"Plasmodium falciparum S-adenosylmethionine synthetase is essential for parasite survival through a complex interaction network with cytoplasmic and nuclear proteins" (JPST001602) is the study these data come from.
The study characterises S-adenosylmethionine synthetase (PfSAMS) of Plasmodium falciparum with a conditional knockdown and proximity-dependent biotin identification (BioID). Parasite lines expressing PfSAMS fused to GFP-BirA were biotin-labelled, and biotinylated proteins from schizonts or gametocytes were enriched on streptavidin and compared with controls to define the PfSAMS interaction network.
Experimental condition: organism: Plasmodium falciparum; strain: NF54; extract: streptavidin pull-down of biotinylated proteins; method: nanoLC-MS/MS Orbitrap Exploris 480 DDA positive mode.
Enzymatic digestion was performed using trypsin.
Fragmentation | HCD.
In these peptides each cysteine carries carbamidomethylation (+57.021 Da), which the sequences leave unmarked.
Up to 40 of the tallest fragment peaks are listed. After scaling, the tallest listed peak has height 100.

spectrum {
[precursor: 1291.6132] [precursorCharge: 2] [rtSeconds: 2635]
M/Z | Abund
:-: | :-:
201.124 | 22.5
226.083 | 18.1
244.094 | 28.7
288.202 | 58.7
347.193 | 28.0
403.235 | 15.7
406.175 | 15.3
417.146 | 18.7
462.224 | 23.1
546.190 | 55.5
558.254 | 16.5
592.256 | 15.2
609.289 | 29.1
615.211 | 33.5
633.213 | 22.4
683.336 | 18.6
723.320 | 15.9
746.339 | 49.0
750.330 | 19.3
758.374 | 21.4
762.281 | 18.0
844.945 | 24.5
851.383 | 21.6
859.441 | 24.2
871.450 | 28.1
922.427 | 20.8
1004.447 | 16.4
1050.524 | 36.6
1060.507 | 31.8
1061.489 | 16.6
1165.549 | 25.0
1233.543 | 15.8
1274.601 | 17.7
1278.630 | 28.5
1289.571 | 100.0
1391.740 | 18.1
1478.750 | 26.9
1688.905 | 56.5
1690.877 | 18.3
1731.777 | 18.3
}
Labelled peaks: internal EN-H2O 226.08 | internal EN 244.09 | y3+ 347.19 | b3+ 417.15 | y4+ 462.22 | b4+ 546.19 | y5-NH3+ 592.26 | y5+ 609.29 | b5-H2O+ 615.21 | b5+ 633.21 | b6-H2O+ 762.28 | y15++ 844.95 | y8+ 922.43 | y9+ 1050.52 | y10+ 1165.55 | y11+ 1278.63 | y12+ 1391.74 | y13+ 1478.75 | y15+ 1688.91
What it could be:
  (ac)-MENESFNPLSLLDKNQAFDAEK 99%
PTMs: acetylation on the N-terminus
Formula: C112H172N28O40S
Theoretical neutral mass: 2581.2006 Da
Intensity explained: 48%
Backbone bonds with an ion: 13 of 21
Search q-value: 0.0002
Precursor neutral mass: 2581.212 Da
Order not shown by the fragments: M1-N3, F6-N7, P8-L9, N15-A17, A20-K22
Likely co-fragmented peptide: SLISENNIINNVIDESFLQNNNVGGDNSINNDDIR (3+, m/z 1291.96): b2+ 201.12 | y2+ 288.20 | y6+ 746.34 | b7+ 758.37 | b8+ 871.45 | y9+ 1060.51 | y12+ 1289.57